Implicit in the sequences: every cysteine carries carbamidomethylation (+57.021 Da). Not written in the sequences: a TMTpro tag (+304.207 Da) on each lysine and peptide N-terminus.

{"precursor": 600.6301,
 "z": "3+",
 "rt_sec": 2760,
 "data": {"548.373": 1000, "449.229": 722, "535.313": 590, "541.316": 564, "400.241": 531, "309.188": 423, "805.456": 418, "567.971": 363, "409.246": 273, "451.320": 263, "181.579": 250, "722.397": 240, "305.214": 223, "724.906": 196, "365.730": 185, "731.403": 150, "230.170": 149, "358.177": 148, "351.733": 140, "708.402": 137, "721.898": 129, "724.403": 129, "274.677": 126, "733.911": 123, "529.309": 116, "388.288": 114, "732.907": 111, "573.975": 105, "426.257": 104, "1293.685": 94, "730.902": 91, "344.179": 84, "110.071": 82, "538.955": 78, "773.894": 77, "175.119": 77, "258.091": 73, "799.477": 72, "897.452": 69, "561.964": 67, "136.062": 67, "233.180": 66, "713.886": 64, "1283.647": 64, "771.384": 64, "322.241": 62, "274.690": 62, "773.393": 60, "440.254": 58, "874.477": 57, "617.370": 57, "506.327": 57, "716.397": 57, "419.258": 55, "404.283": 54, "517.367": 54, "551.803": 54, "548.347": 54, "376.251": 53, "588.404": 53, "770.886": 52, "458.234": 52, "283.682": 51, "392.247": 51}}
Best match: SRS(+79.97)IS(+79.97)PCPK 99%
Error: -0.8 ppm; Intensity explained: 43%; Bond coverage: 7 of 8; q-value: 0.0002; Protein: Serine/arginine repetitive matrix protein 2 (Srrm2, Q8BTI8); Neutral mass: 1798.868 Da; Order not fixed by the main ion series: I4-S5
Annotated peaks: {"y2": 548.37, "b5-H3PO4 2+": 449.23, "b3-H3PO4 2+": 309.19, "y4": 805.46, "parent-H3PO4 3+": 567.97, "y1": 451.32, "whole tag": 305.21, "b4-H3PO4 2+": 365.73, "b3 2+": 358.18, "y3": 708.40, "b2 2+": 274.68, "PC internal": 258.09, "b5-H3PO4": 897.45, "y2 2+": 274.69, "y5-H3PO4": 874.48, "b3-H3PO4": 617.37, "b2": 548.35, "b1": 392.25}

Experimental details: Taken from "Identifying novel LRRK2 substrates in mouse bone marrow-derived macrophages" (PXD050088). Source species: Mus musculus. Sample conditions: material: bone marrow-derived macrophages. Digest: trypsin. Precursors were fragmented using HCD; instrument: Orbitrap Eclipse.